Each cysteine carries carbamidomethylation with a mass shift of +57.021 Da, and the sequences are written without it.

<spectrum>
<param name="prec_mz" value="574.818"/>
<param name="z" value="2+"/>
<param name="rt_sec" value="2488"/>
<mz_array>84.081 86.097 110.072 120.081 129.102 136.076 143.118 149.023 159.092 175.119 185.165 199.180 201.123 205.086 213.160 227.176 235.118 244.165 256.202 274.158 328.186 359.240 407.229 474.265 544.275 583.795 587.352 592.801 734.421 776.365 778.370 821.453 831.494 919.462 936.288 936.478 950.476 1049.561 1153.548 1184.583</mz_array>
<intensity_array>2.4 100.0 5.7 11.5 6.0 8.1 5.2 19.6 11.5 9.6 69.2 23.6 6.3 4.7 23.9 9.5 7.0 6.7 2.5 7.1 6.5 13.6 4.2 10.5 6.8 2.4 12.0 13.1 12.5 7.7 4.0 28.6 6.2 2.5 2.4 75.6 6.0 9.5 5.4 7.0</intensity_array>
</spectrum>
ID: VLDSFLDLAR, 0.99
Modifications: none; Molecular formula: C52H85N13O16; Explained intensity: 68%; Cleavages seen: 8 of 9; Species: Homo sapiens; Residues the ladder does not order: L8-A9
Annotation: 86.097 = immonium L/I, 120.081 = immonium F, 175.119 = y1, 185.165 = a2, 213.160 = b2, 328.186 = b3, 359.240 = y3, 474.265 = y4, 544.275 = b5-H2O, 587.352 = y5, 734.421 = y6, 821.453 = y7, 936.478 = y8, 1049.561 = y9

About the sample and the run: The sample material stems from Homo sapiens. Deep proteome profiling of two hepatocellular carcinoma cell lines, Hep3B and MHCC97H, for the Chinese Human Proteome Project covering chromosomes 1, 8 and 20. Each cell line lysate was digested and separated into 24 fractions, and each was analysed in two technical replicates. Conditions of this sample: run type: fraction series; strain: Hep3B; material: cells; health: hepatocellular carcinoma; method: Q Exactive, data-dependent LC-MS/MS; fraction: fraction 16. The technique used to fragment the peptides was HCD.